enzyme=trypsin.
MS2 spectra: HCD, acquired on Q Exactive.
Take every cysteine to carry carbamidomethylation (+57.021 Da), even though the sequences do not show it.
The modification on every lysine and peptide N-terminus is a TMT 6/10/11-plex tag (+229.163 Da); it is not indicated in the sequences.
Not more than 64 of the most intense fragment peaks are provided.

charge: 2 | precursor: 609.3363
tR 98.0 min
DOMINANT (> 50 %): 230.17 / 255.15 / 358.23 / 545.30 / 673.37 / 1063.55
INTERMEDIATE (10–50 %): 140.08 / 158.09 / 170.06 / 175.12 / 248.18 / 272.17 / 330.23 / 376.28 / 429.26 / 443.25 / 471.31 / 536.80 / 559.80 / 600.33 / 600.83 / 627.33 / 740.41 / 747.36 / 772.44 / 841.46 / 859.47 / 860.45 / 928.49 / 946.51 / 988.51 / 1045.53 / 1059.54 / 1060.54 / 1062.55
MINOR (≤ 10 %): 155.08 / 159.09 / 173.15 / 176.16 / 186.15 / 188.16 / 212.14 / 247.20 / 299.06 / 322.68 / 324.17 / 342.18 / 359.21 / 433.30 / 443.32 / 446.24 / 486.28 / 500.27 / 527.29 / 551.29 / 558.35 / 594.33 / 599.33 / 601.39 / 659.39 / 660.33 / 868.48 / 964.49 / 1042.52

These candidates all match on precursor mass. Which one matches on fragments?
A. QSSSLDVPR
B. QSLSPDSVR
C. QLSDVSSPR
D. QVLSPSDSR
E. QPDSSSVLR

C, QLSDVSSPR.

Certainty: 99%
Marked peaks:
158.09 y1-NH3
175.12 y1
230.17 whole tag
255.15 y2-NH3
272.17 y2
330.23 a1
342.18 y3-NH3
358.23 b1
359.21 y3
443.32 a2
446.24 y4
471.31 b2
527.29 y5-H2O
545.30 y5
558.35 b3
600.33 precursor-H2O²⁺
600.83 precursor-NH3²⁺
660.33 y6
673.37 b4
747.36 y7
772.44 b5
841.46 b6-H2O
859.47 b6
860.45 y8
928.49 b7-H2O
946.51 b7